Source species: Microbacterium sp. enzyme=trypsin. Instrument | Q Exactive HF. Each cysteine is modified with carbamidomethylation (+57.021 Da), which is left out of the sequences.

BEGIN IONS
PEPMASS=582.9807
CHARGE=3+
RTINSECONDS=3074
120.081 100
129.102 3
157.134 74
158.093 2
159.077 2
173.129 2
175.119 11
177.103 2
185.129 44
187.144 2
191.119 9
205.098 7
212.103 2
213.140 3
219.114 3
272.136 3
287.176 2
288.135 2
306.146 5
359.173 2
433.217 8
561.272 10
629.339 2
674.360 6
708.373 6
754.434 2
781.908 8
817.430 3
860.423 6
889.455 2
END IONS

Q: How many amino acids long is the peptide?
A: 18 amino acid residues.

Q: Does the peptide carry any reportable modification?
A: Negative.

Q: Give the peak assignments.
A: 175.119 [y1] | 433.217 [y4] | 561.272 [y6] | 674.360 [y7] | 860.423 [y9] | 629.339 [y13++] | 708.373 [y15++] | 781.908 [y16++] | 817.430 [y17++] | 185.129 [b2] | 158.093 [y1-NH3] | 272.136 [y2-NH3] | 359.173 [y3-NH3] | 157.134 [a2] | 159.077 [internal GT] | 177.103 [internal FG-CO] | 191.119 [internal AF-CO] | 205.098 [internal FG] | 219.114 [internal AF] | 288.135 [internal FGT-H2O] | 306.146 [internal FGT] | 120.081 [F immonium]

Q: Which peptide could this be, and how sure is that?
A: LAFGTAGLRGELGAGSNR [secure]

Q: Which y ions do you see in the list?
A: y1, y4, y6, y7, y9, y13, y15, y16 and y17.